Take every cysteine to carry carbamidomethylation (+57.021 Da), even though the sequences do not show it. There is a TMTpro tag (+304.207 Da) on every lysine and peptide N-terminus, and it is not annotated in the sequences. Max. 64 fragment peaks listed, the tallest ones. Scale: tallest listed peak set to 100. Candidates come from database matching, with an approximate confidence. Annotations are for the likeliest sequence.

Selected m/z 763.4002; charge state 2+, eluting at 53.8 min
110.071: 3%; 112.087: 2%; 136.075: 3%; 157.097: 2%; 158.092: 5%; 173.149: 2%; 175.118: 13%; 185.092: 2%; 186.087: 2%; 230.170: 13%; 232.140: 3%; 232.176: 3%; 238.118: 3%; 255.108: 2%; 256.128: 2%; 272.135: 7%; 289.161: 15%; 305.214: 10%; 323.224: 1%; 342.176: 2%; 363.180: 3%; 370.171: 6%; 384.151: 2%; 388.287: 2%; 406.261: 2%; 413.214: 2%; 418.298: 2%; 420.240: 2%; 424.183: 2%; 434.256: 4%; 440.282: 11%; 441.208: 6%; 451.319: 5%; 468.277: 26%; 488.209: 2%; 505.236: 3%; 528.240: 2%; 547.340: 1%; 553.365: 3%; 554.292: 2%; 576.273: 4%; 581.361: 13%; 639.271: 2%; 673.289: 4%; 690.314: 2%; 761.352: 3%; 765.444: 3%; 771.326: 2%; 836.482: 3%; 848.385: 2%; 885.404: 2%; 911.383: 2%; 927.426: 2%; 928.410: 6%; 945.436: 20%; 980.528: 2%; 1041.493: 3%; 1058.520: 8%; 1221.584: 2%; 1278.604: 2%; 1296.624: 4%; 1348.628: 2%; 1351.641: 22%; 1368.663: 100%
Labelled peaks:
112.087  immonium R-17
136.075  immonium Y
157.097  internal-PS-28
158.092  y1-17
175.118  y1
185.092  internal-PS
186.087  internal-AN
238.118  internal-PSA-18
256.128  internal-PSA
272.135  y2-17
289.161  y2
305.214  tag ion
370.171  internal-PSAN
440.282  a1
441.208  internal-PSANA
468.277  b1
488.209  y4-17
505.236  y4
528.240  internal-PSANAS
553.365  a2
576.273  y5
581.361  b2
673.289  y6-17
690.314  y6
761.352  y7
765.444  b4
836.482  b5
848.385  y8
927.426  y9-18
928.410  y9-17
945.436  y9
1041.493  y10-17
1058.520  y10
Top candidate: YLPSANASENR [99%]
Modified residues: only the fixed ones
Elemental formula: C59[13C]7H105N17[15N]2O22
Calculated monoisotopic mass: 1524.7857 Da
Mass error: +0.1 ppm
Intensity explained: 50%
Bonds covered: 9 of 10
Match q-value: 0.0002
Protein: Rho-associated protein kinase 1 (Rock1, P70335)
Organism: Mus musculus
Neutral mass: 1524.786 Da
Residues whose order the peaks leave open: S8-E9

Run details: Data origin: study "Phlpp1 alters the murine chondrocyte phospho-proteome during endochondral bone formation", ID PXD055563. Organism: Mus musculus. Experimental condition: material: chondrocytes; extract: total protein (unenriched); fraction: 03. The proteins underwent trypsin digestion. Instrument: Orbitrap Fusion Lumos.